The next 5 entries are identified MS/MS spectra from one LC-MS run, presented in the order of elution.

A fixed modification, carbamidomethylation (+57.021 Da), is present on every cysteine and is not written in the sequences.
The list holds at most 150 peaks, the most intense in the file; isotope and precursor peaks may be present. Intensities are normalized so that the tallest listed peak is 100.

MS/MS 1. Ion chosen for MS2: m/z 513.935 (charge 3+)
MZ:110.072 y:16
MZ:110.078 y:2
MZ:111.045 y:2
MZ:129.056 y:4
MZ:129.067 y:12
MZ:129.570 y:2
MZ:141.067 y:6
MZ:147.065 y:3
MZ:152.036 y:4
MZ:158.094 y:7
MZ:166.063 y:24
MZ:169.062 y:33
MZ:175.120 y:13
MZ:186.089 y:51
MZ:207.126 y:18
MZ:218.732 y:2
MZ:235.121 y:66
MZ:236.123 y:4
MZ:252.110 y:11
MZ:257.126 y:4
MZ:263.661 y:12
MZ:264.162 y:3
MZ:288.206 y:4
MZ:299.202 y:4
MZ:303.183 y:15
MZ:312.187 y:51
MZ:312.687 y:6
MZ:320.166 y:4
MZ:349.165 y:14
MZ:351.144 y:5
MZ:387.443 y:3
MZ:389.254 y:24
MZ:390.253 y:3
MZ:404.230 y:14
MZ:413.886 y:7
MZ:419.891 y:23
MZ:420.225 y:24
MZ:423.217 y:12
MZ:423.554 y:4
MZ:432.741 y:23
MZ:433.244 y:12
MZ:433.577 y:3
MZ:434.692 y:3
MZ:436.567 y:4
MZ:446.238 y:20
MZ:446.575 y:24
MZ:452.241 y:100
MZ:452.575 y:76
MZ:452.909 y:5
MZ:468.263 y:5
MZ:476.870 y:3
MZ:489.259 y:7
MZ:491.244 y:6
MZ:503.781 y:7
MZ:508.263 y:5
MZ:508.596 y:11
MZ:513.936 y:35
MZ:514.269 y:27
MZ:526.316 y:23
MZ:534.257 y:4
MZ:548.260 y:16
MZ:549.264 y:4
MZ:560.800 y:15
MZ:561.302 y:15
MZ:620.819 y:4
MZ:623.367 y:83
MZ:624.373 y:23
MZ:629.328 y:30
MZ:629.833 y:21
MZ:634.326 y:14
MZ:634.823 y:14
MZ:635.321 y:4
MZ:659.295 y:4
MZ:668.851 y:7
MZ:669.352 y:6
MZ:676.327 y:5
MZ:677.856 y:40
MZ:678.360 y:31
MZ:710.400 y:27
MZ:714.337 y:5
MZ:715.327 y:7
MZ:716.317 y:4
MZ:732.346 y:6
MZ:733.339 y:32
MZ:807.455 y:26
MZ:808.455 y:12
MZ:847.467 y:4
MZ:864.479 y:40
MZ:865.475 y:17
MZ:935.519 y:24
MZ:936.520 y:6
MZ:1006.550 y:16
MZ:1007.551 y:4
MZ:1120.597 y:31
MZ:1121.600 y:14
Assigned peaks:
175.120,y1
288.206,y2
389.254,y3
526.316,y4
263.661,y4^2
623.367,y5
312.187,y5^2
710.400,y6
807.455,y7
404.230,y7^2
864.479,y8
432.741,y8^2
935.519,y9
468.263,y9^2
1006.550,y10
503.781,y10^2
1120.597,y11
560.800,y11^2
629.328,y12^2
419.891,y12^3
677.856,y13^2
452.241,y13^3
186.089,b2
676.327,b7
733.339,b8
303.183,y5-H2O^2
620.819,y12-NH3^2
668.851,y13-H2O^2
169.062,b2-NH3
659.295,b7-NH3
715.327,b8-H2O
716.317,b8-NH3
158.094,a2
508.263,precursor-NH3^3
513.936,precursor^3
129.067,int AG
207.126,int PH-CO
235.121,int PH
252.110,int HN
257.126,int NAA
349.165,int PHN
548.260,int PHNAAG
110.072,Imm-H
236.123,int PH isotope
264.162,y4^2 isotope
312.687,y5^2 isotope
420.225,y12^3 isotope
433.244,y8^2 isotope
452.575,y13^3 isotope
452.909,y13^3 2nd isotope
514.269,precursor^3 isotope
549.264,int PHNAAG isotope
561.302,y11^2 isotope
624.373,y5 isotope
629.833,y12^2 isotope
669.352,y13-H2O^2 isotope
678.360,y13^2 isotope
808.455,y7 isotope
865.475,y8 isotope
936.520,y9 isotope
1007.551,y10 isotope
1121.600,y11 isotope
Possible peptides:
  GQPHNAAGPSPHTLR	0.99

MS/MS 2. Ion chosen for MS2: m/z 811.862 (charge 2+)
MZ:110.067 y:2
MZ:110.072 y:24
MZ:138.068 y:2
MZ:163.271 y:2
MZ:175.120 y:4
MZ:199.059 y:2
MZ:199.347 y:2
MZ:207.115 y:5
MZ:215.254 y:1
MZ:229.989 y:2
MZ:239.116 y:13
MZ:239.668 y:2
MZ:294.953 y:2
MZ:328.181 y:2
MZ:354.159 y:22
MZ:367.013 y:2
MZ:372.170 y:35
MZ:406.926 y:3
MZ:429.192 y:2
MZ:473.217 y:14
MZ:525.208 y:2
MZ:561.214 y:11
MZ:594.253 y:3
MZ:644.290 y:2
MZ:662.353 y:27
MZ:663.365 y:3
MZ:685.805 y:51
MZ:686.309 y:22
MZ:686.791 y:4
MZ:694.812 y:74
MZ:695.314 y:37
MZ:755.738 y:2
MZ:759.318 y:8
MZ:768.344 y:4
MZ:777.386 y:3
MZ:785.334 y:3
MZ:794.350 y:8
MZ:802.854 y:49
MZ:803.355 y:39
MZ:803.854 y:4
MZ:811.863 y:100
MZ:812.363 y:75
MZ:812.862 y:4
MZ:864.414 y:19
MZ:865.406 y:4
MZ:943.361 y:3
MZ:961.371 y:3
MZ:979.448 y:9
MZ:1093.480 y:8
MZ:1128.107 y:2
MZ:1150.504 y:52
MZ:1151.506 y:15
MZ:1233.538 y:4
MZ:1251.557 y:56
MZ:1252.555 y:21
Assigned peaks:
175.120,y1
662.353,y6
777.386,y7
864.414,y8
979.448,y9
1093.480,y10
1150.504,y11
1251.557,y12
694.812,y13^2
768.344,y14^2
372.170,b3
473.217,b4
644.290,b6
759.318,b7
961.371,b9
1233.538,y12-H2O
685.805,y13-H2O^2
354.159,b3-H2O
943.361,b9-H2O
207.115,a2
802.854,precursor-H2O^2
811.863,precursor^2
239.116,int HT
110.072,Imm-H
686.309,y13-H2O^2 isotope
695.314,y13^2 isotope
803.355,precursor-H2O^2 isotope
803.854,precursor-H2O^2 2nd isotope
812.363,precursor^2 isotope
812.862,precursor^2 2nd isotope
1151.506,y11 isotope
1252.555,y12 isotope
Possible peptides:
  SFHTGNDSDSGTLER	0.99

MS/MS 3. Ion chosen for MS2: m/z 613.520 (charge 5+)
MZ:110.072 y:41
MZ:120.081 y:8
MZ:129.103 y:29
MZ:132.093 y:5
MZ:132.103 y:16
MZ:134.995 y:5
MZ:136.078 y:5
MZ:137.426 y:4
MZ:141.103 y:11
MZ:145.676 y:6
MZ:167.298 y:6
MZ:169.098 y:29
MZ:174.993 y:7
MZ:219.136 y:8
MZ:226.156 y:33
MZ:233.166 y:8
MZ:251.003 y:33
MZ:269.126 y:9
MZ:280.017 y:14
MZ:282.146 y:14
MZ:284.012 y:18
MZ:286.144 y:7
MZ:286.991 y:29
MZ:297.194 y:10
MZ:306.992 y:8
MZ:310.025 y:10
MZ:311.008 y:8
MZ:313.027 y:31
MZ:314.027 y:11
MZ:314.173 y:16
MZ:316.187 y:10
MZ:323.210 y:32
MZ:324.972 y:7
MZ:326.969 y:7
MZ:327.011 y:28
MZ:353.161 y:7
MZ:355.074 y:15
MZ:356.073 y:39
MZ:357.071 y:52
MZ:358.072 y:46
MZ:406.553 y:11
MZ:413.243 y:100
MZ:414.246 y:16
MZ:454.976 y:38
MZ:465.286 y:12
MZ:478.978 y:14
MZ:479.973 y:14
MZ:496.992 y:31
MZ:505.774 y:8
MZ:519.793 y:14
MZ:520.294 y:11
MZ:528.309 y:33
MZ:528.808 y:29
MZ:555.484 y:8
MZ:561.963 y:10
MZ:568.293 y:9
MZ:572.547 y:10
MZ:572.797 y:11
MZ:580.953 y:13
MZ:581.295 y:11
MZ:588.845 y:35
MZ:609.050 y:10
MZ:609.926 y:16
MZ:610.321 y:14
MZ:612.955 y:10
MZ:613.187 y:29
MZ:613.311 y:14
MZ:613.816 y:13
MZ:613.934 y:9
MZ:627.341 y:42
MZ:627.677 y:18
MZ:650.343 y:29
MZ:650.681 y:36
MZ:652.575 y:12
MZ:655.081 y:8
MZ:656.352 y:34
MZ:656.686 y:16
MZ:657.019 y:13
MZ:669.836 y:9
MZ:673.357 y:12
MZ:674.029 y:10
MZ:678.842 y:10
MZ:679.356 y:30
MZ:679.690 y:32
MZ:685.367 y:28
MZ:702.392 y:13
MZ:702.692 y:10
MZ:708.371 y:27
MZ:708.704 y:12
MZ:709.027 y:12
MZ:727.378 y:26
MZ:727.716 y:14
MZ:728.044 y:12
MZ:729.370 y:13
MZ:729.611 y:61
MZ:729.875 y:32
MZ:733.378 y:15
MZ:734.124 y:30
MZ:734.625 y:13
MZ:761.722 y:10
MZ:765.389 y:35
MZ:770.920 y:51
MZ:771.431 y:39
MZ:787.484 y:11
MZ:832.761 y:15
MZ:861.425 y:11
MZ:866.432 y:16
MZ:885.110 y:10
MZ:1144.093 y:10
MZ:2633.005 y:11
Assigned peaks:
132.103,y1
219.136,y2
316.187,y3
413.243,y4
765.389,y7
866.432,y8
226.156,b2
297.194,b3
465.286,b5
787.484,b8
528.309,b11^2
702.392,b15^2
770.920,b16^2
627.341,b20^3
656.352,b21^3
685.367,b22^3
733.378,b24^3
519.793,b11-NH3^2
609.926,precursor-H2O^5
269.126,int PGN
282.146,int PPS
323.210,int PPK
353.161,int SQH
110.072,Imm-H
414.246,y4 isotope
520.294,b11-NH3^2 isotope
528.808,b11^2 isotope
627.677,b20^3 isotope
656.686,b21^3 isotope
657.019,b21^3 2nd isotope
Possible peptides:
  KPAPAPPKPGNPPPGHPGGQSSSGTSQHPPSL	0.99

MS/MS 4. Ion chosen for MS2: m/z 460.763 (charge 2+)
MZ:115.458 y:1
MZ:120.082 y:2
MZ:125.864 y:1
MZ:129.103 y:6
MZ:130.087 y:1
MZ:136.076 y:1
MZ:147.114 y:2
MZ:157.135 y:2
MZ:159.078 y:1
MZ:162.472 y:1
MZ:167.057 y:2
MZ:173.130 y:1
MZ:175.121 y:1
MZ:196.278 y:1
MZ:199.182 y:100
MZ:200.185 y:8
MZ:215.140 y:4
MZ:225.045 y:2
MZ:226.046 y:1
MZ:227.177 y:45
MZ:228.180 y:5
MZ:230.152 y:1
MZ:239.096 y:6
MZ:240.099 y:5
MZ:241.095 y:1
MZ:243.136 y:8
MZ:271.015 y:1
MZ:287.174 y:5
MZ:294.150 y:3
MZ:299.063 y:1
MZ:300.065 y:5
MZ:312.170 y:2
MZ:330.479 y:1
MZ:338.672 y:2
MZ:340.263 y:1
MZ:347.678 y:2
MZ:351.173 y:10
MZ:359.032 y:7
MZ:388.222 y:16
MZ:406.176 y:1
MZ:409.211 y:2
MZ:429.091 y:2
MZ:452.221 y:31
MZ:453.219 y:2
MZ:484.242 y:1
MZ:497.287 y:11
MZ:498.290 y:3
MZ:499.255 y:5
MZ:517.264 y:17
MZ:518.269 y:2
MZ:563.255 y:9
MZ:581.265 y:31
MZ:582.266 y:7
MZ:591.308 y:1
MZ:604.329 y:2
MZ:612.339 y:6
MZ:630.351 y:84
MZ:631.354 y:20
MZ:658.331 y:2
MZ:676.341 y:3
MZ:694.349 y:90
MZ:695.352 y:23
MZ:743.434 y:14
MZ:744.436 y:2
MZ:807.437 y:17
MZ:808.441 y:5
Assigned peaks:
147.114,y1
294.150,y2
351.173,y3
452.221,y4
581.265,y5
694.349,y6
347.678,y6^2
807.437,y7
227.177,b2
340.263,b3
129.103,y1-H2O
130.087,y1-NH3
230.152,y2-CH4SO
287.174,y3-CH4SO
388.222,y4-CH4SO
517.264,y5-CH4SO
563.255,y5-H2O
630.351,y6-CH4SO
676.341,y6-H2O
338.672,y6-H2O^2
743.434,y7-CH4SO
199.182,a2
159.078,int TG
215.140,int LE-CO
243.136,int LE
200.185,a2 isotope
228.180,b2 isotope
518.269,y5-CH4SO isotope
582.266,y5 isotope
631.354,y6-CH4SO isotope
695.352,y6 isotope
744.436,y7-CH4SO isotope
808.441,y7 isotope
Possible peptides:
  LLLETGM(+15.99)K	0.99

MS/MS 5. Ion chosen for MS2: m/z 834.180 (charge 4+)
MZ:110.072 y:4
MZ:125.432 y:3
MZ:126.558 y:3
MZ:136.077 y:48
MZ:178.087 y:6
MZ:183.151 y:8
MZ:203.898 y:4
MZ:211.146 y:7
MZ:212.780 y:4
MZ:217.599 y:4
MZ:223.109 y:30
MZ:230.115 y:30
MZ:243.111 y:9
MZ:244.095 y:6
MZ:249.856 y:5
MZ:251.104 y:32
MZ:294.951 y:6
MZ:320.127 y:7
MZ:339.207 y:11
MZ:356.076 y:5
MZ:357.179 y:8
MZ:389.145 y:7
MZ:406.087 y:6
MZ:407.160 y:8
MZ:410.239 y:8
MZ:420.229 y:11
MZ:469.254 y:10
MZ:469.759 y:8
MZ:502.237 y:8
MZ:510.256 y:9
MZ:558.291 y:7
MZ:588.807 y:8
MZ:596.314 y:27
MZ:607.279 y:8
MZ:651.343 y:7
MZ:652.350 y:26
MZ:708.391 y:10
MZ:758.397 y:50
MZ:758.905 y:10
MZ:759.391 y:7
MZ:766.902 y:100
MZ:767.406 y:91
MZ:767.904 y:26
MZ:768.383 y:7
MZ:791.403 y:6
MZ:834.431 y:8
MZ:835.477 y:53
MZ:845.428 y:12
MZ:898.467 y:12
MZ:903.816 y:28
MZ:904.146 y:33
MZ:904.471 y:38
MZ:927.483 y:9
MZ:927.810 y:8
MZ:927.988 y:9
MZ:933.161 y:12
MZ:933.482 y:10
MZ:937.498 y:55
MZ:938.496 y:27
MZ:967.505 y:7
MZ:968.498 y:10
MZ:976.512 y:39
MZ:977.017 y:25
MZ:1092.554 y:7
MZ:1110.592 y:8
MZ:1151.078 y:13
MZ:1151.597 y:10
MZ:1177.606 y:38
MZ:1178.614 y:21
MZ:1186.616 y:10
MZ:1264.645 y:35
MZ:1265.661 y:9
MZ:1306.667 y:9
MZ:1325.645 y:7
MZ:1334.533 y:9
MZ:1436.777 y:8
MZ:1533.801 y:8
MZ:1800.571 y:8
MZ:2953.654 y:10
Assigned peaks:
230.115,y2
596.314,y5
937.498,y8
469.254,y8^2
766.902,y14^2
976.512,y18^2
651.343,y18^3
903.816,y25^3
251.104,b2
1092.554,y10-NH3
758.397,y14-NH3^2
967.505,y18-H2O^2
1177.606,y22-NH3^2
320.127,b3-H2O
407.160,b4-H2O
607.279,b6-H2O
223.109,a2
183.151,int PI-CO
211.146,int PI
339.207,int PIQ
410.239,int PIQA
420.229,int PPPQ
708.391,int PLMHTK
110.072,Imm-H
136.077,Imm-Y
469.759,y8^2 isotope
758.905,y14-NH3^2 isotope
767.406,y14^2 isotope
767.904,y14^2 2nd isotope
904.146,y25^3 isotope
938.496,y8 isotope
977.017,y18^2 isotope
Possible peptides:
  YSSSLSPIQAPNHPPPQPPTQATPLMHTKPN	0.90

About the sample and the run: Sampled organism(s): Homo sapiens. Peptide fragmentation: HCD.